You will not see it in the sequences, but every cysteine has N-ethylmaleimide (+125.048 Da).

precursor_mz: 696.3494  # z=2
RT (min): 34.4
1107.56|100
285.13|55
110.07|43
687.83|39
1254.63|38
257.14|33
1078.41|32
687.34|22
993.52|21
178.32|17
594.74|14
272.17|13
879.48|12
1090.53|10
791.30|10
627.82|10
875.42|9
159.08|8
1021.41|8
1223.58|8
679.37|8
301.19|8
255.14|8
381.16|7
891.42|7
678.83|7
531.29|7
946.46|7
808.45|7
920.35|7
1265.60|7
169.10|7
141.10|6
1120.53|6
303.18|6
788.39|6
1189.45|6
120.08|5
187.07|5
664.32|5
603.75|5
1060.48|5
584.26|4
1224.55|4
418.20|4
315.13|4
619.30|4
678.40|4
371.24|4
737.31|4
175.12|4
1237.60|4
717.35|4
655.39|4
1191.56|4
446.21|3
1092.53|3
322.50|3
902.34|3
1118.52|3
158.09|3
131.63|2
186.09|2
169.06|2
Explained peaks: 175.12 is y1+ +R, 272.17 is y2+ +P, 371.24 is y3+ +V, 655.39 is y6+ +GIN, 808.45 is y7+ +H(+15.99), 879.48 is y8+ +A, 993.52 is y9+ +N, 1107.56 is y10+ +N, 1254.63 is y11+ +F, 627.82 is y11++, 285.13 is b2+ +HF, 584.26 is b5+ +NNA, 737.31 is b6+ +H(+15.99), 1120.53 is b10+, 158.09 is y1-NH3+, 255.14 is y2-NH3+, 1090.53 is y10-NH3+, 1237.60 is y11-NH3+, 619.30 is y11-NH3++, 381.16 is b3-H2O+, 257.14 is a2+, 1092.53 is a10+, 687.34 is prec-H2O++, 687.83 is prec-NH3++, 186.09 is int NA, 110.07 is imm(H), 120.08 is imm(F)
Hits:
  HFNNAH(+15.99)GINVPR (moderate, 75%)
Precursor neutral mass: 1390.684 Da

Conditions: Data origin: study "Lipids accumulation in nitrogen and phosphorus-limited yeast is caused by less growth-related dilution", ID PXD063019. Species listed for the study: Yarrowia lipolytica and Rhodotorula toruloides. Conditions of this sample: strain: IFO0880; material: cells; method: label-free data-dependent acquisition, Orbitrap Fusion Lumos. Protease for the digest: trypsin. Precursor fragmentation: HCD.